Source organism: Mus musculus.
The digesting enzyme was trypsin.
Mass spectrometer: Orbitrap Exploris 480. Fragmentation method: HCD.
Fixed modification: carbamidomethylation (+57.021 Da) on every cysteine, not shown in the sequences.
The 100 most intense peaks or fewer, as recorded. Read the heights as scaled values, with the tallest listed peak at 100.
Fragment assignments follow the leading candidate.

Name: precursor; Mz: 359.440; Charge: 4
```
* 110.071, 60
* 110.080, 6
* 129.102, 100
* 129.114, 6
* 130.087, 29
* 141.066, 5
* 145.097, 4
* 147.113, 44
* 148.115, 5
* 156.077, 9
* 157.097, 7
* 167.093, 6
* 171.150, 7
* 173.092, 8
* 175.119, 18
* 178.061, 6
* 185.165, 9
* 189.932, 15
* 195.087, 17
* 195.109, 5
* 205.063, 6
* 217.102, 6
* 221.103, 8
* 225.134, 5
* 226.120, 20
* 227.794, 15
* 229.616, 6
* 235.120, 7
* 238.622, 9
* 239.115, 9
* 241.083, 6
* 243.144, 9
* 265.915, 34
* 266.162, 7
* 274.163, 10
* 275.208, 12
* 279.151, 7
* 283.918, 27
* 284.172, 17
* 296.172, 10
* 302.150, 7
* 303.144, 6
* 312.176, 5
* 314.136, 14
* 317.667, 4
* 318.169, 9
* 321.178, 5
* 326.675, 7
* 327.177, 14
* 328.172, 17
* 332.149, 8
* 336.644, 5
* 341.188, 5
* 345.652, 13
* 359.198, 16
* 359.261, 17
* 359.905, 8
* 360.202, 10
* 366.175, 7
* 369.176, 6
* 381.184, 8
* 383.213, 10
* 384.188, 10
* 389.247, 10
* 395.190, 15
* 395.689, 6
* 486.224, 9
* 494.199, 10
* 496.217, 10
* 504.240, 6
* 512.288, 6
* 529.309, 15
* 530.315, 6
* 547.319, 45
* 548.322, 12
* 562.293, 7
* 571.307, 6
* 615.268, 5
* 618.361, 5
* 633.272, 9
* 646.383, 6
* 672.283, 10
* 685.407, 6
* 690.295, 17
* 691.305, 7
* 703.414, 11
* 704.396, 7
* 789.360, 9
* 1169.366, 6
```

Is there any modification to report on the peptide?
Negative.

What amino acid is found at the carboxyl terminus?
Residue: lysine (K).

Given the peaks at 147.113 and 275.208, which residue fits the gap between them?
Here the gap is 128.095, a match for lysine (K) with its residue mass of 128.095.

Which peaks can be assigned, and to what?
129.10: a2
110.07: imm H
547.32: y5
147.11: y1
130.09: y1-NH3
195.09: int GH
395.19: b8^2
529.31: y5-H2O
548.32: y5+i
275.21: y2
703.41: y7
389.25: y3
274.16: y5^2
789.36: b8
239.12: int HT
243.14: int NK
332.15: int GHH
173.09: int TA
221.10: int HT-H2O
266.16: a3
302.15: b6^2
157.10: b2
562.29: y11-H2O^2
685.41: y7-H2O
395.69: b8^2+i
571.31: y11^2
646.38: y6
167.09: int GH-CO
530.32: y5-H2O+i
148.12: y1+i
145.10: int TA-CO

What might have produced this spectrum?
VGHHTAEGVGTNKK, probability 99%

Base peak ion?
You are looking at a2 at m/z 129.102, which corresponds to the first 2 residues (VG), charge 1+, minus CO.

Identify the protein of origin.
Double-stranded RNA-binding protein Staufen homolog 1 (Stau1, Q9Z108), residues 235 to 248.